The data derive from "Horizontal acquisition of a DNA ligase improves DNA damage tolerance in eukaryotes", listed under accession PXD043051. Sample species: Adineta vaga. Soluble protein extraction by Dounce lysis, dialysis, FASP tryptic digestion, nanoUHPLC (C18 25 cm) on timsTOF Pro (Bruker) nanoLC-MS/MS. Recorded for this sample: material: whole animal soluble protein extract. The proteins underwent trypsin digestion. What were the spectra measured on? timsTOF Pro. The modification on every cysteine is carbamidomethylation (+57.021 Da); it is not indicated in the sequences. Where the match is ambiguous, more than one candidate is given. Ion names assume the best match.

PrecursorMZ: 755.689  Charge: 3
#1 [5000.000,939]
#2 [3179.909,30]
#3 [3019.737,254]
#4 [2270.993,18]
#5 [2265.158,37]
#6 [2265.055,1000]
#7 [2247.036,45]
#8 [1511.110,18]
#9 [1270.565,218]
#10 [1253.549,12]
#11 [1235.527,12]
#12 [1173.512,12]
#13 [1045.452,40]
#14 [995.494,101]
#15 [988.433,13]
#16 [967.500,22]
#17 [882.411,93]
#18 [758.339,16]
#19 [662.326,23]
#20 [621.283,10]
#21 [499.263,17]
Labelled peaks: 621.283 y4 | 758.339 y5 +H | 988.433 y7 +TE | 1045.452 y8 +G | 1173.512 y9 +Q | 1270.565 y10 +P | 499.263 b4 | 662.326 b5 +Y | 882.411 b7 +YG | 995.494 b8 +L | 1253.549 y10-17 | 967.500 a8 | 2265.055 parent
Best hit: RINDYYGLPQGTEHQCWK 0.50; alternatively RLNDYYGLPQGTEHQCWK 0.50
Leucine and isoleucine cannot be told apart here.
Observed mass: 2264.045 Da